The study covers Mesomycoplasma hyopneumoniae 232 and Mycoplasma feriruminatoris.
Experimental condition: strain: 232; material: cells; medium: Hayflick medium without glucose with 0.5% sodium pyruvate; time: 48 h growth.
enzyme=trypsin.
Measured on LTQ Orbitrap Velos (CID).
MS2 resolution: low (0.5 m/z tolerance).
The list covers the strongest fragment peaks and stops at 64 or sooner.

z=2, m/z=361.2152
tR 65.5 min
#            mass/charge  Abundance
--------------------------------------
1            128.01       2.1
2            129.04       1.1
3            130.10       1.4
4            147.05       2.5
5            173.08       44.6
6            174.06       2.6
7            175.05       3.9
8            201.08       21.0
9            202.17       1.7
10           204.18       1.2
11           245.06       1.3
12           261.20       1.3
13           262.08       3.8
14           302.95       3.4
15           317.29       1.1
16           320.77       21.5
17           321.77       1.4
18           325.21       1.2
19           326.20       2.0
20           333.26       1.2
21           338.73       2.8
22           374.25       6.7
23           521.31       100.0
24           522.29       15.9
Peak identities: 147.05 is y1 +K, 204.18 is y2 +G, 374.25 is y4 +GI, 521.31 is y5 +F, 201.08 is b2 +SI, 173.08 is a2, 522.29 is y5 13C
Peptide matches:
1) SIFGIGK (confident, 99%)
Mods: none
Calculated mass: 720.4170 Da
Backbone bonds with an ion: 4 of 6
Peptide ends: one end was not made by the enzyme
Residues the ladder does not order: S1-I2, G4-I5